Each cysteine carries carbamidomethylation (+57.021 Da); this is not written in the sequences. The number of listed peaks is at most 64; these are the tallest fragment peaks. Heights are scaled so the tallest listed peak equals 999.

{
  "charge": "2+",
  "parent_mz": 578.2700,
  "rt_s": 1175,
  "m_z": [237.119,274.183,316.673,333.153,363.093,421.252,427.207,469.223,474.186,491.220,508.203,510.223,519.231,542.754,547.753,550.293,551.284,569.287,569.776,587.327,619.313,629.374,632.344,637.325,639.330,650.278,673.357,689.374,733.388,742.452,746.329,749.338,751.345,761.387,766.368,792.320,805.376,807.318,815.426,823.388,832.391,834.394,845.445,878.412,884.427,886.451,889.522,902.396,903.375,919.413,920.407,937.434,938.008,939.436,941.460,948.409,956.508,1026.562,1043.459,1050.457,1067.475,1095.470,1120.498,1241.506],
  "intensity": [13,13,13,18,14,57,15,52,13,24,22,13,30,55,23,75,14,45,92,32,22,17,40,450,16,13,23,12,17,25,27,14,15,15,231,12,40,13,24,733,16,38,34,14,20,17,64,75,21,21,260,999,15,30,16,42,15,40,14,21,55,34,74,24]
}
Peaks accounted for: 274.18 = y2, 333.15 = b3, 421.25 = y3, 469.22 = y8^2+, 542.75 = y9^2+, 550.29 = y4, 619.31 = y5-H2O, 637.33 = y5, 749.34 = y6-NH3, 766.37 = y6, 805.38 = y7-H2O, 823.39 = y7, 919.41 = y8-H2O, 920.41 = y8-NH3, 937.43 = y8, 1067.48 = y9-NH3
Candidates:
* AFNGESEFVR	0.99
Modifications: none | Theoretical neutral mass: 1154.5356 Da | Precursor mass error: -8.8 ppm | Intensity explained: 71% | Bonds covered: 8 of 9 | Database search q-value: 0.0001 | From protein: Cullin-1 (PDIGIT_LOCUS340, A0A9W4XP14) | Residues: 375-384 | Neutral mass: 1154.525 Da | Order taken from the database: V9-R10

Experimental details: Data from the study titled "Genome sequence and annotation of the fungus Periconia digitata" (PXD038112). Sample species: Periconia digitata. Recorded for this sample: strain: Y3 (CNCM I-4278); material: mycelium. Proteins were cut into peptides with trypsin. Analysis was carried out on timsTOF Pro.